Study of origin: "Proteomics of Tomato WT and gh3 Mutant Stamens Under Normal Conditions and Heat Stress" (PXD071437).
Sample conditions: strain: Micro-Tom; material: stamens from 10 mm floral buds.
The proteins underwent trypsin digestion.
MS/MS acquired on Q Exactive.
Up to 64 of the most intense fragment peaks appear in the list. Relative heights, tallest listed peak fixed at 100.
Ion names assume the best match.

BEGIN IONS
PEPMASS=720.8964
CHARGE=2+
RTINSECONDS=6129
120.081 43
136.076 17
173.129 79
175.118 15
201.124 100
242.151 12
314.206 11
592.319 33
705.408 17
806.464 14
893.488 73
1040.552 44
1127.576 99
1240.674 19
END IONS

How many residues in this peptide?
The peptide is 13 residues long.

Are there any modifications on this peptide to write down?
No, nothing to report.

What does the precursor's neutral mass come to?
That works out to 1439.778 Da: (m/z − 1.00728) × 2.

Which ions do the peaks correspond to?
175.118	y1
592.319	y5
705.408	y6
806.464	y7
893.488	y8
1040.552	y9
1127.576	y10
1240.674	y11
201.124	b2
314.206	b3
173.129	a2
120.081	Imm-F

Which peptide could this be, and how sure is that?
SLLSFSTLFQAAR
How sure: firm

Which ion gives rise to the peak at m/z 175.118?
You are looking at y1 at m/z 175.118, which corresponds to the last residue (R), charge 1+.

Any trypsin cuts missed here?
Missed cleavages: none.

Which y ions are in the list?
y1, y5, y6, y7, y8, y9, y10 and y11.